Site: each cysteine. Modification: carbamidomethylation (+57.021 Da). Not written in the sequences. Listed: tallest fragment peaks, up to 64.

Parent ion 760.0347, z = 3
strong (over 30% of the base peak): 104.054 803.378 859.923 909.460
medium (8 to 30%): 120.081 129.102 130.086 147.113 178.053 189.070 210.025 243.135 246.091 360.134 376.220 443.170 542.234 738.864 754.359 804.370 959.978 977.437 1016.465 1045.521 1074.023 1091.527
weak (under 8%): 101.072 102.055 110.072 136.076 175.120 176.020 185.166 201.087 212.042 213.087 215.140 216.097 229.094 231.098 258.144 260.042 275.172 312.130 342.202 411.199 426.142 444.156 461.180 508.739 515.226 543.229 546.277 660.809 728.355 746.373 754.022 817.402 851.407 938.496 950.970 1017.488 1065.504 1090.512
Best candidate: MGGNTVIEGVNDRAEMVETQK
Posterior probability: 99%
PTMs: none; Calculated mass: 2277.0729 Da; Error: +4.1 ppm; Matched intensity: 73%; From protein: Unconventional myosin-Vc (MYO5C, Q9NQX4); Neutral mass: 2277.082 Da
Peaks accounted for:
  859.923 y15(2+)
  803.378 y14(2+)
  104.054 imm(M)
  909.460 y16(2+)
  129.102 y1-18
  738.864 y13(2+)
  1074.023 y20(2+)
  959.978 y17(2+)
  189.070 b2
  376.220 y3
  147.113 y1
  1045.521 y19(2+)
  754.359 precursor-17(3+)
  542.234 b6-18
  360.134 b4
  130.086 y1-17
  243.135 IE internal
  246.091 b3
  443.170 b5-18
  543.229 b6-17
  1065.504 y20-17(2+)
  461.180 b5
  851.407 y15-17(2+)
  101.072 imm(Q)
  201.087 AE internal
  215.140 IE-28 internal
  275.172 y2
  258.144 y2-17
  444.156 b5-17
  231.098 ET internal
  660.809 y11(2+)
  546.277 y9(2+)
  216.097 NT internal
  754.022 precursor-18(3+)
  102.055 imm(E)
  342.202 VIE internal
  213.087 ET-18 internal
  229.094 GGN internal
  950.970 y17-18(2+)

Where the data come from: Derived from Homo sapiens. Recorded for this sample: strain: HUVEC; material: endothelial cell lysate immunoprecipitate; method: nanoLC-MS/MS Q Exactive, label-free DDA. Digestion protease: trypsin. MS2 fragmentation method: HCD.